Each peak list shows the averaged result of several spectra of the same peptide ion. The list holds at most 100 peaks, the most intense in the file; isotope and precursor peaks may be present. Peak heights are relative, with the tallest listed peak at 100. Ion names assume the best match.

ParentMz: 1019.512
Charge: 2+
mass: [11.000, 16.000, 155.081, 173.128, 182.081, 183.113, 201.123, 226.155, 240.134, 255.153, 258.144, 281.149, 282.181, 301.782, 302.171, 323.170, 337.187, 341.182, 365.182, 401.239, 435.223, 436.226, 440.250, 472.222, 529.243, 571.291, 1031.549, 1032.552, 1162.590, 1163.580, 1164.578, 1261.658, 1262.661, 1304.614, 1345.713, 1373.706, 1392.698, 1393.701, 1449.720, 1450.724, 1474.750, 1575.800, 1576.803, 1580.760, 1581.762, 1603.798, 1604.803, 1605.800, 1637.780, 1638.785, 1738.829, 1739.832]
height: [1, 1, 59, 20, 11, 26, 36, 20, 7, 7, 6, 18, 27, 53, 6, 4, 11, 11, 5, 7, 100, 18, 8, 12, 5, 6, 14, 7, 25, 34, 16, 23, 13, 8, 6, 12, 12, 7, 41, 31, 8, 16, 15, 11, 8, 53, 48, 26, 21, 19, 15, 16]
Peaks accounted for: y1+ (182.081), y2+ (281.149), y4+ (435.223), y9+ (1031.549), y10+ (1162.590), y11+ (1261.658), y12+ (1392.698), y13+ (1449.720), y14+ (1580.760), y15+ (1637.780), y16+ (1738.829), b2+ (201.123), b4+ (401.239), b11+ (1163.580), b13+ (1373.706), b14+ (1474.750), b15+ (1603.798), b2-H2O+ (183.113), b3-H2O+ (282.181), b5-H2O+ (440.250), b6-H2O+ (571.291), a2+ (173.128), a13+ (1345.713), a15+ (1575.800), int(PG) (155.081), int(VTG-H2O) (240.134), int(VTG) (258.144), int(TVT) (302.171), y4+ 13C (436.226), y9+ 13C (1032.552), b11+ 13C (1164.578), y11+ 13C (1262.661), y12+ 13C (1393.701), y13+ 13C (1450.724), a15+ 13C (1576.803), y14+ 13C (1581.762), b15+ 13C (1604.803), b15+ 13C2 (1605.800), y15+ 13C (1638.785), y16+ 13C (1739.832)
Possible identities:
#1 VTVTGMGMVMRPITEPGVY: 0.99
Mods: none
Formula: C89H148N22O26S3
Calculated mass: 2037.0097 Da
Matched intensity: 86%
Backbone bonds with an ion: 15 of 18
Taxon: Escherichia coli

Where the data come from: The sample was obtained from Escherichia coli. How were the ions fragmented? By HCD.